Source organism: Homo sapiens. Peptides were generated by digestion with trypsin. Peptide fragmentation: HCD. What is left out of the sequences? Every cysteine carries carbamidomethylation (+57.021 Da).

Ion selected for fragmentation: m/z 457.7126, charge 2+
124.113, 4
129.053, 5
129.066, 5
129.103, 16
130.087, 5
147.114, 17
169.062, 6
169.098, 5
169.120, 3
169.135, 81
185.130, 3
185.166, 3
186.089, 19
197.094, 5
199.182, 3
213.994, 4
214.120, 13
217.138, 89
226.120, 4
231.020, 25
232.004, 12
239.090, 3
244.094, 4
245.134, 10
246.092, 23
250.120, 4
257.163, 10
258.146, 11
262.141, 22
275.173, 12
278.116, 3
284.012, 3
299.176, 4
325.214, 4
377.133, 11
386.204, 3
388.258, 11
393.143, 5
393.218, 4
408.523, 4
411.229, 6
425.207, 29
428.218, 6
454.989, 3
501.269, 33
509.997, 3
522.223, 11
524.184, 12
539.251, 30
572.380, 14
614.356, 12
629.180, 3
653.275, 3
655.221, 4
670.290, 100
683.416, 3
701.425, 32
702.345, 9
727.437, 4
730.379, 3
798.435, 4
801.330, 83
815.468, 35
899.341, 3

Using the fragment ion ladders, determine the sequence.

For the precursor at m/z 457.7126 in charge state 2+, the neutral mass is 913.411 Da.

With water plus a proton (19.018) as the starting point, the y ladder from the C-terminus reads:
y1 147.114: +128.096 = K
y2 262.141: +115.027 = D
y3 425.207: +163.066 = Y
y4 539.251: +114.044 = N
y5 670.290: +131.039 = M
y6 801.330: +131.040 = M
MH+ minus the last y ion: 113.09 = L/I

b series, N-terminal residue first, counted from a proton (1.007):
b2 245.134: +244.127 = possibly F + P, or L/I + M
b? 653.275: +408.141 = a gap (residues unknown)
Whole peptide (MH+, less water) minus the last b ion: 243.13 = possibly D + K, or R + S

Sequence matched: IMMNYDK (theoretical mass 913.404 Da). These steps cannot tell L from I.

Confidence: 0.99
Fragment ions: 129.10 y1-H2O; 130.09 y1-NH3; 147.11 y1; 217.14 a2; 245.13 b2; 246.09 int. MN; 250.12 int. NY-CO; 262.14 y2; 278.12 int. NY; 377.13 int. MMN; 393.14 int. NYD; 425.21 y3; 522.22 y4-NH3; 524.18 int. MNYD; 539.25 y4; 653.28 b5; 670.29 y5; 801.33 y6